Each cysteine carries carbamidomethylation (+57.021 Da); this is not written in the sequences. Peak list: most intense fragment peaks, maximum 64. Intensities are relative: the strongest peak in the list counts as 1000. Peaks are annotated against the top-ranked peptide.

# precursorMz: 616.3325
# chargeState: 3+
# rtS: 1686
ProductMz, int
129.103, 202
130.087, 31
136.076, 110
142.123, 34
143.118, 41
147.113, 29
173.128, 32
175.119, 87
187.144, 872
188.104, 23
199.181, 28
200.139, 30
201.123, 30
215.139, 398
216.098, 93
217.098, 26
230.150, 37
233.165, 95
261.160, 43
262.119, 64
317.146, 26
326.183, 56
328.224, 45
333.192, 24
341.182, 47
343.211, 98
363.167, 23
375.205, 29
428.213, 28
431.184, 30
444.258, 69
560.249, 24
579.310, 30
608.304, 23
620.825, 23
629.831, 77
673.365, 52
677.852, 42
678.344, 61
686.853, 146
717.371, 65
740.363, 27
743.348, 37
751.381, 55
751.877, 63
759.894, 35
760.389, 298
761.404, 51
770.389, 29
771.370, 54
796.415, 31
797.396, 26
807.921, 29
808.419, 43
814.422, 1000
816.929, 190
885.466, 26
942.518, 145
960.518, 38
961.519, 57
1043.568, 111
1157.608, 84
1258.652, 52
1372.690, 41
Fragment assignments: 175.119 = y1, 343.211 = y3, 444.258 = y4, 717.371 = y6, 814.422 = y7, 1043.568 = y9, 1157.608 = y10, 579.310 = y10^2, 1258.652 = y11, 629.831 = y11^2, 1372.690 = y12, 686.853 = y12^2, 760.389 = y13^2, 816.929 = y14^2, 215.139 = b2, 328.224 = b3, 326.183 = y3-NH3, 796.415 = y7-H2O, 797.396 = y7-NH3, 620.825 = y11-H2O^2, 677.852 = y12-H2O^2, 678.344 = y12-NH3^2, 751.381 = y13-H2O^2, 751.877 = y13-NH3^2, 807.921 = y14-H2O^2, 808.419 = y14-NH3^2, 187.144 = a2, 188.104 = int NT-CO, 216.098 = int NT, 230.150 = int SK[+14.0157], 233.165 = int IF-CO, 261.160 = int IF, 262.119 = int FN, 363.167 = int FNT, 375.205 = int IFN
Peptide candidates:
#1 TLIFNTNSK[+14.0157]PSWTPAR (uncertain)

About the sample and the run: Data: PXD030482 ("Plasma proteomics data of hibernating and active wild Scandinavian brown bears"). Sample organism: Ursus arctos arctos. Sample conditions: material: blood plasma (EDTA); extract: 50K MWCO filter permeate. Enzyme: trypsin. Spectra from Q Exactive HF, fragmentation method HCD.